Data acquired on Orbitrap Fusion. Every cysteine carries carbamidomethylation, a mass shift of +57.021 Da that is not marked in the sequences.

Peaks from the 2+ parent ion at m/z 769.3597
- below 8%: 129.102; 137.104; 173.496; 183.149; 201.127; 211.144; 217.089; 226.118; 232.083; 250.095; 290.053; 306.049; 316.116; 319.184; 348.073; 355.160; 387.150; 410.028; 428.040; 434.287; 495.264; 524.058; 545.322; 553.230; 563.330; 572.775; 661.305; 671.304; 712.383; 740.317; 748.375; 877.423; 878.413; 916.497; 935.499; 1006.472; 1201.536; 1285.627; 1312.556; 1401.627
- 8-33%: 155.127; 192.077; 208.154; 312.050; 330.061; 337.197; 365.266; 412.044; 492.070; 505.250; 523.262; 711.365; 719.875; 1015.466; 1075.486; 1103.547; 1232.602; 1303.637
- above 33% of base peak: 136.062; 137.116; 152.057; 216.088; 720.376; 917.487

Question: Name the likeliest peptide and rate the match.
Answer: K(+8)AEGEPQEES(ph)PLK(+8) (99%)

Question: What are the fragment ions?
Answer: 155.127 (y1) | 365.266 (y3) | 661.305 (y5) | 1015.466 (y8) | 1201.536 (y10) | 1401.627 (y12) | 208.154 (b2) | 337.197 (b3) | 523.262 (b5) | 748.375 (b7) | 877.423 (b8) | 1006.472 (b9) | 137.116 (y1-H2O) | 434.287 (y4-H3PO4) | 563.330 (y5-H3PO4) | 917.487 (y8-H3PO4) | 1103.547 (y10-H3PO4) | 1232.602 (y11-H3PO4) | 1312.556 (y11-H2O) | 1303.637 (y12-H3PO4) | 319.184 (b3-H2O) | 505.250 (b5-H2O) | 1075.486 (b10-H3PO4) | 1285.627 (b12-H3PO4) | 495.264 (a5) | 720.376 (prec-H3PO4(2+)) | 183.149 (internal PL-CO) | 211.144 (internal PL) | 226.118 (internal PQ) | 316.116 (internal EGE) | 355.160 (internal EPQ) | 387.150 (internal QEE) | 878.413 (b8 13C)

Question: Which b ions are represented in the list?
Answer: b2, b3, b5, b7, b8 and b9.

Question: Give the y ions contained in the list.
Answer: y1, y3, y5, y8, y10 and y12.

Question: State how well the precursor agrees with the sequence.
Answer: Theory gives m/z 769.3595; the error is then +0.3 ppm.

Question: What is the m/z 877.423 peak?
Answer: That peak, m/z 877.423, is b8: the first 8 residues (KAEGEPQE), charge 1+.